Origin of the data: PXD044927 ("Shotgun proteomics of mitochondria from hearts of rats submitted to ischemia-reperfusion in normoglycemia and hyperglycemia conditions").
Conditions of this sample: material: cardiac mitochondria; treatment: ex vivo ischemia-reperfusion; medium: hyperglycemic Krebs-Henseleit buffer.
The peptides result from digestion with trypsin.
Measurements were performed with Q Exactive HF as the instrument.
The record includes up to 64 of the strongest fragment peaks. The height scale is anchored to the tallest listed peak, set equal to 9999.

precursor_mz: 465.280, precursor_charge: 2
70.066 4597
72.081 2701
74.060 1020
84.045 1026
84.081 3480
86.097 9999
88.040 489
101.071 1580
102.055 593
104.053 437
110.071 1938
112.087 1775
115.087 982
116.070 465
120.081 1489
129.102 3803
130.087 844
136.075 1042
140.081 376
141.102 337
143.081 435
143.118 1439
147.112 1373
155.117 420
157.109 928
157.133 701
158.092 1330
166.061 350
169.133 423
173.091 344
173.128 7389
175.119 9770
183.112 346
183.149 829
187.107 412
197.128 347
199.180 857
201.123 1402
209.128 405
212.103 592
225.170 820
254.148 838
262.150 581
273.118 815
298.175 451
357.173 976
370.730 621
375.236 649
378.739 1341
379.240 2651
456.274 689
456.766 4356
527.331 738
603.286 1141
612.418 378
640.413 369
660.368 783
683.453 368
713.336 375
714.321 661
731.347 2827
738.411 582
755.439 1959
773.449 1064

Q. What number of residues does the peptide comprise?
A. Length: 8 residues.

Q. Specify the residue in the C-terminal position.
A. Arginine (R).

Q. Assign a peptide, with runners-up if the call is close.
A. RLGISLDR
How sure: confident, 99%

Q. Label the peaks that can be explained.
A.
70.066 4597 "?"
72.081 2701 "?"
74.060 1020 "?"
84.045 1026 "?"
84.081 3480 "?"
86.097 9999 "imm L/I"
88.040 489 "imm D"
101.071 1580 "?"
102.055 593 "?"
104.053 437 "?"
110.071 1938 "?"
112.087 1775 "imm R-NH3"
115.087 982 "?"
116.070 465 "?"
120.081 1489 "?"
129.102 3803 "?"
130.087 844 "?"
136.075 1042 "?"
140.081 376 "?"
141.102 337 "?"
143.081 435 "?"
143.118 1439 "?"
147.112 1373 "?"
155.117 420 "?"
157.109 928 "y1-H2O"
157.133 701 "?"
158.092 1330 "y1-NH3"
166.061 350 "?"
169.133 423 "?"
173.091 344 "?"
173.128 7389 "?"
175.119 9770 "y1"
183.112 346 "?"
183.149 829 "?"
187.107 412 "?"
197.128 347 "?"
199.180 857 "?"
201.123 1402 "?"
209.128 405 "?"
212.103 592 "?"
225.170 820 "?"
254.148 838 "?"
262.150 581 "?"
273.118 815 "y2-NH3"
298.175 451 "?"
357.173 976 "?"
370.730 621 "?"
375.236 649 "?"
378.739 1341 "?"
379.240 2651 "?"
456.274 689 "prec-H2O²⁺"
456.766 4356 "prec-NH3²⁺"
527.331 738 "b5"
603.286 1141 "?"
612.418 378 "a6"
640.413 369 "b6"
660.368 783 "y6"
683.453 368 "?"
713.336 375 "?"
714.321 661 "?"
731.347 2827 "?"
738.411 582 "b7-NH3"
755.439 1959 "b7"
773.449 1064 "y7"

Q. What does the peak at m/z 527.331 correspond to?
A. You are looking at b5 at m/z 527.331, which corresponds to the first 5 residues (RLGIS), charge 1+.

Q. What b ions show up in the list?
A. b5, b6 and b7.